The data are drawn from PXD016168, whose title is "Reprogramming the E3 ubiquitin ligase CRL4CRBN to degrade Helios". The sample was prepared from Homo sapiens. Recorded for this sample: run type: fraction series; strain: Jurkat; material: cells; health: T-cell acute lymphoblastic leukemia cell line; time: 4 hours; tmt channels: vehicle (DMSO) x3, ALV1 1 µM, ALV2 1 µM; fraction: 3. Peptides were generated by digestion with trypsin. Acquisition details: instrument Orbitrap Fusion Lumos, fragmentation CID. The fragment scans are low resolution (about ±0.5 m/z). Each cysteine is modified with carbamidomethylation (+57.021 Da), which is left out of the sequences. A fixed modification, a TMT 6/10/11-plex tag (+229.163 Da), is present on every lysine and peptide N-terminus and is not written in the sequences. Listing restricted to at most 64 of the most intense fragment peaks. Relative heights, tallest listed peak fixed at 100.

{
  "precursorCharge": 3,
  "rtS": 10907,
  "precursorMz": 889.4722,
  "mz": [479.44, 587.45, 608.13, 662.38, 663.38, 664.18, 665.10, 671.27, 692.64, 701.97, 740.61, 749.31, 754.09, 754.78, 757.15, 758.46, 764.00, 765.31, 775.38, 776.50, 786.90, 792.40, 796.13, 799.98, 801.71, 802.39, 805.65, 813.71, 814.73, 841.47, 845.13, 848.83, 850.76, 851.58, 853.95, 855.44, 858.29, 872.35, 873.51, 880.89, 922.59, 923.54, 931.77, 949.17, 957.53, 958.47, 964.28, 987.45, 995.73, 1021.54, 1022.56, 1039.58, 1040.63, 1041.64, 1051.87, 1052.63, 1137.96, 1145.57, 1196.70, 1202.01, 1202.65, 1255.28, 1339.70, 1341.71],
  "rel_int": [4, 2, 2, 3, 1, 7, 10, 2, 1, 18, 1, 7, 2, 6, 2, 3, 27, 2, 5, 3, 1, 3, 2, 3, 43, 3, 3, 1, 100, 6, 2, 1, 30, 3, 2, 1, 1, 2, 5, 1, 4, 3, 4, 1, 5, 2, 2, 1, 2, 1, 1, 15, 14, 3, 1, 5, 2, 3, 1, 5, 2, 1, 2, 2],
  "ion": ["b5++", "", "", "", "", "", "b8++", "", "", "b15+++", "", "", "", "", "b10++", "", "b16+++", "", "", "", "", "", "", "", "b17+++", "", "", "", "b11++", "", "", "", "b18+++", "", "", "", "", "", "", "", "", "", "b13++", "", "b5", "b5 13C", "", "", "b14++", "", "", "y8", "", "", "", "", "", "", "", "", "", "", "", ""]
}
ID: KPAMAPCNPSDPHQLWLFV [confident]
Modified residues: only the fixed ones | Error: +1.2 ppm | Share of listed intensity explained: 65% | Bond coverage: 10 of 18 | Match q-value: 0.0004 | From protein: Polypeptide N-acetylgalactosaminyltransferase 6 (GALNT6, Q8NCL4) | Stretches of unproven order: K1-A5, P6-N8, P9-S10, P12-H13